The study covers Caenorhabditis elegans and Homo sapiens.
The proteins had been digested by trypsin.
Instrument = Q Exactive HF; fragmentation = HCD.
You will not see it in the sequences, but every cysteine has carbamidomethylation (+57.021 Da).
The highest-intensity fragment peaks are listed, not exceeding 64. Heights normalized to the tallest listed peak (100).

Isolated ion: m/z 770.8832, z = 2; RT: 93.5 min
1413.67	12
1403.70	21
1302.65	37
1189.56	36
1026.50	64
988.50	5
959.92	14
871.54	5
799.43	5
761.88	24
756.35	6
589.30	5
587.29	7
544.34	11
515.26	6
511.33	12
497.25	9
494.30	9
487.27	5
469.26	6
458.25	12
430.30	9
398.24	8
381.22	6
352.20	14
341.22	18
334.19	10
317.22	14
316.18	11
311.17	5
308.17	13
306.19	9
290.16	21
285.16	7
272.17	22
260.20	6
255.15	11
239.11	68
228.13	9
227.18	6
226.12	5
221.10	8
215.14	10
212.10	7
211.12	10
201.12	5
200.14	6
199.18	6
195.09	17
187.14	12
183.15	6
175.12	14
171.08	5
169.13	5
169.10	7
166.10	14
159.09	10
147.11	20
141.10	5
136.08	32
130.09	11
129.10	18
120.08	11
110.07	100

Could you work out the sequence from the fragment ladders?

With m/z 770.8832 and charge 2+, the precursor has a neutral mass of 1539.752 Da.

Here is the y series, read from the C-terminus and starting from water plus a proton (19.018):
y1 175.12: +156.10 = R
y2 272.17: +97.05 = P
y3 458.25: +186.08 = W
y4 587.29: +129.04 = E
y? 1026.50: +439.21 = an unresolved gap
y? 1189.56: +163.06 = Y
y? 1302.65: +113.09 = L/I
y? 1403.70: +101.05 = T
Subtract the last y ion from the whole peptide (MH+): 137.06 = H

We read the b series from the N-terminus, starting from a proton (1.007):
b2 239.11: +238.10 = a gap (could be H + T, in either order)
b3 352.20: +113.09 = L/I
b4 515.26: +163.06 = Y

So far the sequence reads HTLY<439.21>EWPR, with masses in place of the unread parts. L is written for L/I.

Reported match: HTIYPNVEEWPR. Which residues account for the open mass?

Gap 439.21 -> PNVE (439.207)
Whole peptide: calculated 1539.747 Da, measured 1539.752.

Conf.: 0.99
Peaks accounted for:
m/z 110.07: immonium H
m/z 136.08: immonium Y
m/z 159.09: immonium W
m/z 175.12: y1
m/z 187.14: internal TI-CO
m/z 211.12: a2
m/z 212.10: internal PN
m/z 215.14: internal TI
m/z 221.10: b2-H2O
m/z 239.11: b2
m/z 255.15: y2-NH3
m/z 272.17: y2
m/z 311.17: internal PNV
m/z 334.19: b3-H2O
m/z 352.20: b3
m/z 458.25: y3
m/z 487.27: a4
m/z 497.25: b4-H2O
m/z 515.26: b4
m/z 587.29: y4
m/z 761.88: precursor-H2O^2
m/z 1026.50: y8
m/z 1189.56: y9
m/z 1302.65: y10
m/z 1403.70: y11